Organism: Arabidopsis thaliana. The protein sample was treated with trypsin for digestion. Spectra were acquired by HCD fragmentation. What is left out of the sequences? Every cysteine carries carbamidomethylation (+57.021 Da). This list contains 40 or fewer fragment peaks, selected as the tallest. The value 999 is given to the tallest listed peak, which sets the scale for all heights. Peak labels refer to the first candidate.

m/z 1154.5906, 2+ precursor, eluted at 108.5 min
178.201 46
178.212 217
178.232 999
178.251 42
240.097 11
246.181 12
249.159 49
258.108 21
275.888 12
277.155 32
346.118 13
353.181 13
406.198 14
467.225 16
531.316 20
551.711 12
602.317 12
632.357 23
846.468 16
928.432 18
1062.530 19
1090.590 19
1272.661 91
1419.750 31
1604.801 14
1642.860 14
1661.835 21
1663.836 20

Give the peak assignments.
y12 (1272.661), a2 (249.159), b2 (277.155), y13 (1419.750), y6 (632.357), y16 (1661.835), y5 (531.316), y10 (1062.530), y8 (846.468), y15 (1604.801), b3 (406.198), y2 (246.181)

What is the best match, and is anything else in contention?
YIEQLGGQFPIESDVTGEVVK
Estimated probability: 99%

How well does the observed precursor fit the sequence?
Calculation gives m/z 1154.5890, hence an error of +1.4 ppm.

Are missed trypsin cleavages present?
None present.

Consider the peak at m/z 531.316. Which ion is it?
Ion: y5. m/z: 531.316. Corresponds to the last 5 residues (GEVVK), charge 1+.